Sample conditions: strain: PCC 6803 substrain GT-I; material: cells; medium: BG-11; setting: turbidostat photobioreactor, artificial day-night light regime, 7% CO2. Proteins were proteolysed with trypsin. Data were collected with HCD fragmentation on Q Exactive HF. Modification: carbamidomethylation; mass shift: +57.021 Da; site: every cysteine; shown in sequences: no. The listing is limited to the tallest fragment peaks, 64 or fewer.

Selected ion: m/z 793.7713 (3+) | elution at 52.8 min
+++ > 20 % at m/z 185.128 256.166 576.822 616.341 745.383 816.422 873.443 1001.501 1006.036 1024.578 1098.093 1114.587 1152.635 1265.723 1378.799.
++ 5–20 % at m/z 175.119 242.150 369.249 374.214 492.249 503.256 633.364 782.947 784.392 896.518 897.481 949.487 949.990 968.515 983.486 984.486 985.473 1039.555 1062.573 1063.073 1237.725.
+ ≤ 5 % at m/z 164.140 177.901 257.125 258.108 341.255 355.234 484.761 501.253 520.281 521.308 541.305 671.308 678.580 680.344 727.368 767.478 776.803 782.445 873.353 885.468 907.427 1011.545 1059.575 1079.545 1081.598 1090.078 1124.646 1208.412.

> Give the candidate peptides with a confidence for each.
AIAILEREQQILQGAELEAQR 0.99

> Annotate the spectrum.
| m/z | ion |
|---|---|
| 175.119 | y1 |
| 185.128 | b2 |
| 242.150 | int(QI) |
| 256.166 | b3 |
| 257.125 | int(QQ) |
| 258.108 | int(EQ) |
| 341.255 | a4 |
| 355.234 | int(QIL) |
| 369.249 | b4 |
| 374.214 | y3 |
| 492.249 | y9-H2O++ |
| 501.253 | y9++ |
| 503.256 | y4 |
| 576.822 | b10++ |
| 616.341 | y5 |
| 633.364 | b11++ |
| 727.368 | y6-H2O |
| 745.383 | y6 |
| 767.478 | b7 |
| 782.445 | b14++ |
| 816.422 | y7 |
| 873.443 | y8 |
| 896.518 | b8 |
| 949.487 | y16++ |
| 949.990 | y16++ isotope |
| 983.486 | y9-H2O |
| 1001.501 | y9 |
| 1006.036 | y17++ |
| 1024.578 | b9 |
| 1062.573 | y18++ |
| 1063.073 | y18++ isotope |
| 1098.093 | y19++ |
| 1114.587 | y10 |
| 1124.646 | a10 |
| 1152.635 | b10 |
| 1237.725 | a11 |
| 1265.723 | b11 |
| 1378.799 | b12 |

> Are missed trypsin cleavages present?
1, on the C-terminal side of R7.